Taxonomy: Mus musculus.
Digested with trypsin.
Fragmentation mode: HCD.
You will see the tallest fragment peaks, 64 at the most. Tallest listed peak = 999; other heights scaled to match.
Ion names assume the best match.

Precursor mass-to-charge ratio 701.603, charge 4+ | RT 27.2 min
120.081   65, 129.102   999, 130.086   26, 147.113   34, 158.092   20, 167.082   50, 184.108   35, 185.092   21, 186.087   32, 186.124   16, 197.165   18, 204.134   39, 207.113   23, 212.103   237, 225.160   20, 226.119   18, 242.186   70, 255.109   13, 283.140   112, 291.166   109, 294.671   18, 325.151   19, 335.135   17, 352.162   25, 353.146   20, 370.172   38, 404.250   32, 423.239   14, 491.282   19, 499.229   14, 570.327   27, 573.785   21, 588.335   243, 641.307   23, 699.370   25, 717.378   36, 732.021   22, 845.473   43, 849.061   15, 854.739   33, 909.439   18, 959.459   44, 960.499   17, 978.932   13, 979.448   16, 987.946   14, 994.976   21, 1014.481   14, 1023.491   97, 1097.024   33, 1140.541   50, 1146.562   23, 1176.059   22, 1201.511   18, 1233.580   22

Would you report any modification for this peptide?
No reportable modification.

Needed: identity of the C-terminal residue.
K, that is, lysine.

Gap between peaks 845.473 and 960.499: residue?
Gap 115.026: aspartate (D), residue mass 115.027.

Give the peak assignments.
147.113 y1 +K, 204.134 y2 +G, 291.166 y3 +S, 404.250 y4 +I, 491.282 y5 +S, 588.335 y6 +P, 294.671 y6++, 717.378 y7 +E, 845.473 y8 +K, 423.239 y8++, 960.499 y9 +D, 1146.562 y11 +GE, 573.785 y11++, 959.459 y18++, 994.976 y19++ +A, 1023.491 y20++ +G, 1097.024 y21++ +F, 1140.541 y22++ +S, 1176.059 y23++ +A, 854.739 y25+++ +PN, 641.307 y25++++, 242.186 b2 +LK, 129.102 y1-H2O, 130.086 y1-NH3, 186.124 y2-H2O, 570.327 y6-H2O, 699.370 y7-H2O, 1014.481 y20-H2O++, 225.160 b2-NH3, 283.140 internal-PNA, 370.172 internal-PNAS, 120.081 Imm-F

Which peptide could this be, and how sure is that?
LKPNASFGATSSRNPEGEDKEPSISGK (0.99)